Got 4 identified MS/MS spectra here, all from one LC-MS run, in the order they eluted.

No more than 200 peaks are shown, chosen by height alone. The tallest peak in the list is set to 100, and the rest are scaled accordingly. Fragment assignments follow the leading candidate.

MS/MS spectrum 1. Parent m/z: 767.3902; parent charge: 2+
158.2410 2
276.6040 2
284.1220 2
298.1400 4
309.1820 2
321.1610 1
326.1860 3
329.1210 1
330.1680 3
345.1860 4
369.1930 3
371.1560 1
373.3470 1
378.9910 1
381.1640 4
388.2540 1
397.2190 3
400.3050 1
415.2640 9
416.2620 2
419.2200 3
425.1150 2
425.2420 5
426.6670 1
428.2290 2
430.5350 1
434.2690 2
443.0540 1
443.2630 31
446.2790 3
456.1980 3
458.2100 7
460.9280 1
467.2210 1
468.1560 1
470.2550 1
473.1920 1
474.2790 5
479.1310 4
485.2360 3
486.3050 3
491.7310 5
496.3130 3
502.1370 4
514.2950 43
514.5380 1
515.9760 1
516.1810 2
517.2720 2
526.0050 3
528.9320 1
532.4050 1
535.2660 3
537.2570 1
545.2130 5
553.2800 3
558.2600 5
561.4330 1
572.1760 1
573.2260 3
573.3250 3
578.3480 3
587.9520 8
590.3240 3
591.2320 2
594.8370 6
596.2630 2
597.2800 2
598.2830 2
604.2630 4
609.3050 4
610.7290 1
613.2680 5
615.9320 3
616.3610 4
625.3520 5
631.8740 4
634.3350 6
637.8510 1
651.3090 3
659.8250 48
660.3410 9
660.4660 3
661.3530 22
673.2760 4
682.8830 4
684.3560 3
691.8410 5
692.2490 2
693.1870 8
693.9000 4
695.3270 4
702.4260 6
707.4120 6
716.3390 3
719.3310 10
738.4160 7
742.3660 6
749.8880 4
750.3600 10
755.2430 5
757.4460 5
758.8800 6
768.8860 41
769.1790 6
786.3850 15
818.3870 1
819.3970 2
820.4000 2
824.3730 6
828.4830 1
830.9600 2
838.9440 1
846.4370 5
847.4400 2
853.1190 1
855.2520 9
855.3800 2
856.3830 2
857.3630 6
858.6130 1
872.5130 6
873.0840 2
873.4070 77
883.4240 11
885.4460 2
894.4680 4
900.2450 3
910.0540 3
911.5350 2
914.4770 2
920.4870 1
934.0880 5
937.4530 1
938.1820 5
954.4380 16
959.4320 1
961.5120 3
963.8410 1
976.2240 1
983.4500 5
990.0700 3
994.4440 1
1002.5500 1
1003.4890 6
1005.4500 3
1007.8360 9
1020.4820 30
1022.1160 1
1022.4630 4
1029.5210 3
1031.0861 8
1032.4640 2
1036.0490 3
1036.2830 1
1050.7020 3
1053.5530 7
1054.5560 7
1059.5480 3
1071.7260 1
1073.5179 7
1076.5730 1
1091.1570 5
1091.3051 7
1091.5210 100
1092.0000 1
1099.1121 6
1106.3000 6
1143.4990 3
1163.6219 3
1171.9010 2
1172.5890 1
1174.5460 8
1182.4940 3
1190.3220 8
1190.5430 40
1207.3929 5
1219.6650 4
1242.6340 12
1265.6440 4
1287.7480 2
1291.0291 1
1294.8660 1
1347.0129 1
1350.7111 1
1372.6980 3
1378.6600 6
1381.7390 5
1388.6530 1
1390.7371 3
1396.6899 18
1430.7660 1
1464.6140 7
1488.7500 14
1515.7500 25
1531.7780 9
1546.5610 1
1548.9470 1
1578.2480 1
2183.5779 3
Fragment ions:
1091.5210 y10
873.4070 y8
514.2950 b6
443.2630 b5
1020.4820 y9
661.3530 b7
786.3850 y7
415.2640 a5
1073.5179 y10-H2O
758.8800 prec-NH3^2
425.2420 b5-H2O
345.1860 TRS internal
1372.6980 y13-NH3
486.3050 a6
1059.5480 b11-NH3
1163.6219 b12
326.1860 b4-H2O
597.2800 y5-NH3
598.2830 y5-NH3 13C
1076.5730 b11
537.2570 y10-H2O^2
1172.5890 y11-H2O
920.4870 b10
Sequences that fit:
- GSAKVAFSATRSTNH (probable, 90%)
Precursor error: -2.4 ppm
Observed mass: 1532.766 Da
Residues whose order the peaks leave open: G1-V5, A9-T10, T13-H15

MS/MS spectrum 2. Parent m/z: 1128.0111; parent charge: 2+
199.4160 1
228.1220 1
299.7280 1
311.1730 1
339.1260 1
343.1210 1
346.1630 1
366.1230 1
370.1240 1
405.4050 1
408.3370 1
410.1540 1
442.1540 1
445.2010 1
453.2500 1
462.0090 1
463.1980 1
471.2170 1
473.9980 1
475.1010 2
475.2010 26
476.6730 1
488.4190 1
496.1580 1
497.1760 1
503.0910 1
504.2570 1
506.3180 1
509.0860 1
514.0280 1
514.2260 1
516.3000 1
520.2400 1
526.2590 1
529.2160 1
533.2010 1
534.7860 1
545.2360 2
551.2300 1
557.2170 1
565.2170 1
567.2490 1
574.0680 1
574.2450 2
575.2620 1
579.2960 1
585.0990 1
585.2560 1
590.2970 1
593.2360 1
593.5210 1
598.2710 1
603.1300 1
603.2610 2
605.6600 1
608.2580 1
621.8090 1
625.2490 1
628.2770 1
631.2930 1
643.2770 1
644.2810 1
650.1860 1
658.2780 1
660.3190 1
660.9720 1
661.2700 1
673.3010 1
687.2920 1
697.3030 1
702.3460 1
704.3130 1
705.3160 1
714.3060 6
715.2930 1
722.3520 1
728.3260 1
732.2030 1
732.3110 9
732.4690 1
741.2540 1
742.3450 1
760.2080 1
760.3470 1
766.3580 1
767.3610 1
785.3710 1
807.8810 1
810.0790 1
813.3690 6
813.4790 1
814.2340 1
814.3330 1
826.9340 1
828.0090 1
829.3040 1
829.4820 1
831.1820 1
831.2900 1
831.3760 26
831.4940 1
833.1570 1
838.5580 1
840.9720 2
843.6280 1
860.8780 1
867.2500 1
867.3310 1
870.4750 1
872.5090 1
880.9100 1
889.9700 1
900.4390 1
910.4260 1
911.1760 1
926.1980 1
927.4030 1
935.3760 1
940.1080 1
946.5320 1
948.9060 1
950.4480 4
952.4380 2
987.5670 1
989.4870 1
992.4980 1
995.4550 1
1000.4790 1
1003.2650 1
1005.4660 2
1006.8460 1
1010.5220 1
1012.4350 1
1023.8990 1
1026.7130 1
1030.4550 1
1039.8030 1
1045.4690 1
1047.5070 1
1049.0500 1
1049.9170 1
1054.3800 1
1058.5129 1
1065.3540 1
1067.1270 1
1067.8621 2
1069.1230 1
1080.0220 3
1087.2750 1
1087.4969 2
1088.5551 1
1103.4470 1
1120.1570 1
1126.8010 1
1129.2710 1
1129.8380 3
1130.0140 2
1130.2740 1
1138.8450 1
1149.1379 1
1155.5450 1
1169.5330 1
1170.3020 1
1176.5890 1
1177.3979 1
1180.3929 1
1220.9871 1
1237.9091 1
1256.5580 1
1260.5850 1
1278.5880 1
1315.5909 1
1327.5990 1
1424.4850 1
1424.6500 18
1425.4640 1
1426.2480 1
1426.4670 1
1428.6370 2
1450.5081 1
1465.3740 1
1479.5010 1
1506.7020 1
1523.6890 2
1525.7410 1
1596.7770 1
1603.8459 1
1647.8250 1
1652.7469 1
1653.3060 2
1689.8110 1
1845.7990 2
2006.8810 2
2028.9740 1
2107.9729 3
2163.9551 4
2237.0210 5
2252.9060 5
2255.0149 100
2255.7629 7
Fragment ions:
2255.0149 prec
475.2010 y4
831.3760 b9
1424.6500 y14
732.3110 b8
714.3060 b8-H2O
813.3690 b9-H2O
2107.9729 b22
574.2450 b6
603.2610 y6
1523.6890 y15
445.2010 b5
995.4550 y9
1652.7469 b17
1327.5990 y13
661.2700 b7
1256.5580 y12
1169.5330 y11
704.3130 y14-NH3^2
585.2560 y11^2
557.2170 b6-NH3
1045.4690 b22-H2O^2
1260.5850 b14
1506.7020 y15-NH3
643.2770 b7-H2O
715.2930 b8-NH3
910.4260 b10-H2O
Sequences that fit:
- ASQSAESAVPASSSKTYGAPETE (confident, 99%)
Precursor error: -7.1 ppm
Observed mass: 2254.008 Da
Residues whose order the peaks leave open: A1-A5, K15-Y17, G18-A19, P20-T22

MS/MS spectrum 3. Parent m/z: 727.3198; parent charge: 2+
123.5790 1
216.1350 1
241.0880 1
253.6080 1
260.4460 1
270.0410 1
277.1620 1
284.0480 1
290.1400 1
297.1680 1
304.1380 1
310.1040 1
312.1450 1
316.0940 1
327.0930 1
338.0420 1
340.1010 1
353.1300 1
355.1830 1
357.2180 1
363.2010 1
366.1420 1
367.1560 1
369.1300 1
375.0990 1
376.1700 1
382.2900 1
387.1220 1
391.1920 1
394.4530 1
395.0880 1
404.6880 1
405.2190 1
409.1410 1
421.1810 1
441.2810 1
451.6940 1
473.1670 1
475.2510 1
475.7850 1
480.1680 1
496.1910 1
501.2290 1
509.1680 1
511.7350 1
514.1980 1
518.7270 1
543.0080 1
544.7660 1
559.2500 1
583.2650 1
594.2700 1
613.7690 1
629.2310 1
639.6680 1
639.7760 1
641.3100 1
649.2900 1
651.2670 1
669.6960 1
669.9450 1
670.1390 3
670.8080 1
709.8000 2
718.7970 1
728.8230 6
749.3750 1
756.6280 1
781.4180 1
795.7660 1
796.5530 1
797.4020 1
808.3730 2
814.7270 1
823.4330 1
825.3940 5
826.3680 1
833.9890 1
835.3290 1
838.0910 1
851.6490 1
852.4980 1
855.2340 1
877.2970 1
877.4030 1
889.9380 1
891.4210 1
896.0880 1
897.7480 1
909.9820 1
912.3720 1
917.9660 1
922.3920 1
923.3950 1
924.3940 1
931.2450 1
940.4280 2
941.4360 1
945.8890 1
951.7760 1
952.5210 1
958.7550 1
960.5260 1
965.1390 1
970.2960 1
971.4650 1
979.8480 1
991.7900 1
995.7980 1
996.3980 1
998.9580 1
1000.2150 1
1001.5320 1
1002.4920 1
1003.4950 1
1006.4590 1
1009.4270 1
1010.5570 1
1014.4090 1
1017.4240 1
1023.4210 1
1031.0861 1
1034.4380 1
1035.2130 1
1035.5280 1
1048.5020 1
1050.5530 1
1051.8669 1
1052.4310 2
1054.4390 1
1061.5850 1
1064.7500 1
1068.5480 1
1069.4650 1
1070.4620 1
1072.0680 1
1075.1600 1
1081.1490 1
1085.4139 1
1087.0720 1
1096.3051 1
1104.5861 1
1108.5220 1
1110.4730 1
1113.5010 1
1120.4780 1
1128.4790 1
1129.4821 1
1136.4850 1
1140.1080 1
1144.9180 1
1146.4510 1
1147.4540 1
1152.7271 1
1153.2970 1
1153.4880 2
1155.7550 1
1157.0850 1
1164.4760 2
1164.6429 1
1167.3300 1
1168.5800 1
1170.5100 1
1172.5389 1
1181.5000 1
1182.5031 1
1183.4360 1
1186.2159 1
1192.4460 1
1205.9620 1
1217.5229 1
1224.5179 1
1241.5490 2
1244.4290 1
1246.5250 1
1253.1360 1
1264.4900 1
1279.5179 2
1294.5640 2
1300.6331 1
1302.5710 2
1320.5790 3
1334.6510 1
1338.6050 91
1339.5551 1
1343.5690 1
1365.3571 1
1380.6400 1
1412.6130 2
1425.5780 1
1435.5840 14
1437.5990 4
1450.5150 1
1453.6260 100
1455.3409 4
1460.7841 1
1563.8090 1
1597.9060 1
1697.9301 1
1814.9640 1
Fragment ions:
1453.6260 prec
1338.6050 y11
825.3940 y6
1320.5790 y11-H2O
1279.5179 b11
1241.5490 y10
1164.4760 b10
1153.4880 y9-NH3
940.4280 y7
1052.4310 y8-NH3
808.3730 y6-NH3
1170.5100 y9
718.7970 prec-NH3^2
1224.5179 y10-NH3
421.1810 y3
629.2310 b6
1069.4650 y8
496.1910 b5-H2O
405.2190 TFR internal
941.4360 y7 13C
290.1400 y2
404.6880 y6-NH3^2
1147.4540 b10-NH3
367.1560 b4-H2O
Sequences that fit:
- DPATEDTFRMDR (confident, 99%)
Precursor error: -3.6 ppm
Observed mass: 1452.625 Da
Residues whose order the peaks leave open: T7-R9

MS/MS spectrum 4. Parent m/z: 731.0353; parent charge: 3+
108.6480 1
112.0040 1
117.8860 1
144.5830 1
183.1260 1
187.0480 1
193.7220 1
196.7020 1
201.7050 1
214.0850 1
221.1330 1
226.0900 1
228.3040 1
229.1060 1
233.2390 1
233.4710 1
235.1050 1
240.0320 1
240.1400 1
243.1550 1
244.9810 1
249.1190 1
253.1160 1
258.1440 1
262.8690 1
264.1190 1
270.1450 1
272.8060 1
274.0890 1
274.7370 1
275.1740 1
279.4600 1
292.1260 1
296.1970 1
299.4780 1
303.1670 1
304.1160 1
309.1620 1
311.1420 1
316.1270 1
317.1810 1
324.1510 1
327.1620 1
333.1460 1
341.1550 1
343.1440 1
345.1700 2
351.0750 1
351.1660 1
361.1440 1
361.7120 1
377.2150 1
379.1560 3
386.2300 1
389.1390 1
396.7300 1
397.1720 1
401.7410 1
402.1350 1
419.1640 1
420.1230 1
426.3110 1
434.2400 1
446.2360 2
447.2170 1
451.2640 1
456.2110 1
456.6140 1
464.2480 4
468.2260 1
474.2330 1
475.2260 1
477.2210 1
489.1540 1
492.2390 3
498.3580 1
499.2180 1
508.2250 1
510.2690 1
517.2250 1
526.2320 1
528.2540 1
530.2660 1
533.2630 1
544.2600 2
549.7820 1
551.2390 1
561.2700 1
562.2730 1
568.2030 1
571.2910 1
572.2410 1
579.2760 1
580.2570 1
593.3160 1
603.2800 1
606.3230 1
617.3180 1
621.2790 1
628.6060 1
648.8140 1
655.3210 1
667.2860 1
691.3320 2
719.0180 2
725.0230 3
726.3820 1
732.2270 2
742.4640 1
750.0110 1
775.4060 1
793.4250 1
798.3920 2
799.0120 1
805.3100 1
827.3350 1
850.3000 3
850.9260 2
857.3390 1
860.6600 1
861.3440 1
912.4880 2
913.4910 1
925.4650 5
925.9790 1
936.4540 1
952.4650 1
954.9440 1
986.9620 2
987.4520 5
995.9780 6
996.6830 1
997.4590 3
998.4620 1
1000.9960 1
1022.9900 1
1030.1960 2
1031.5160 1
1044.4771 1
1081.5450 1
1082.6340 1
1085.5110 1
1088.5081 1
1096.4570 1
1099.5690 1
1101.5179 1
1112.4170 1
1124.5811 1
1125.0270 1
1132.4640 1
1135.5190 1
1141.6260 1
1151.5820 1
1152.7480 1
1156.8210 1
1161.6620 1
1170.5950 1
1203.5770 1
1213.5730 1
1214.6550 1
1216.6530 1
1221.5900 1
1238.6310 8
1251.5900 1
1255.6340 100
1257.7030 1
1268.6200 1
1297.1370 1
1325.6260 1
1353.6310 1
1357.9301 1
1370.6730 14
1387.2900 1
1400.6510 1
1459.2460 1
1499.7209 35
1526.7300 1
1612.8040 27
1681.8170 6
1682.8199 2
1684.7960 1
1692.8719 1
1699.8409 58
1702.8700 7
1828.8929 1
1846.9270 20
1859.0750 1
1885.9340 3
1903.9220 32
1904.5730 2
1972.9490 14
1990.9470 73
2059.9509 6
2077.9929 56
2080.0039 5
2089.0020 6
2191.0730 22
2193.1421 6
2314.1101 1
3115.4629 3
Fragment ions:
1255.6340 y10
1990.9470 y17
1699.8409 y14
2077.9929 y18
1499.7209 y12
1903.9220 y16
1612.8040 y13
2191.0730 prec
1846.9270 y15
1370.6730 y11
1972.9490 y17-H2O
1238.6310 y10-NH3
1681.8170 y14-H2O
995.9780 y17^2
2059.9509 y18-H2O
987.4520 y17-NH3^2
464.2480 a5
379.1560 SSGF internal
492.2390 b5
725.0230 prec-H2O^3
1885.9340 y16-H2O
345.1700 b4
986.9620 y17-H2O^2
1682.8199 y14-H2O 13C
798.3920 y13-NH3^2
691.3320 b13-H2O^2
912.4880 y7-NH3
561.2700 b6-H2O
474.2330 b5-H2O
775.4060 y6-NH3
571.2910 y9-NH3^2
451.2640 y3
1828.8929 y15-H2O
952.4650 y16^2
913.4910 y7-NH3 13C
579.2760 b6
434.2400 y3-NH3
1353.6310 y11-NH3
396.7300 y6^2
270.1450 b3-H2O
317.1810 a4
235.1050 FS internal
292.1260 SGF internal
327.1620 b4-H2O
Sequences that fit:
- LSSGFSLEDPQTHANRIYR (confident, 99%)
Precursor error: +1.0 ppm
Observed mass: 2190.084 Da
Residues whose order the peaks leave open: P10-H13, A14-R16, I17-R19

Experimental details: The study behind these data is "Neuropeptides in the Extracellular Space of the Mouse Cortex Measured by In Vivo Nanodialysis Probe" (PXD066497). Organism of origin: Mus musculus. The peptides were not produced by a protease digestion step. MS instrument: timsTOF Pro.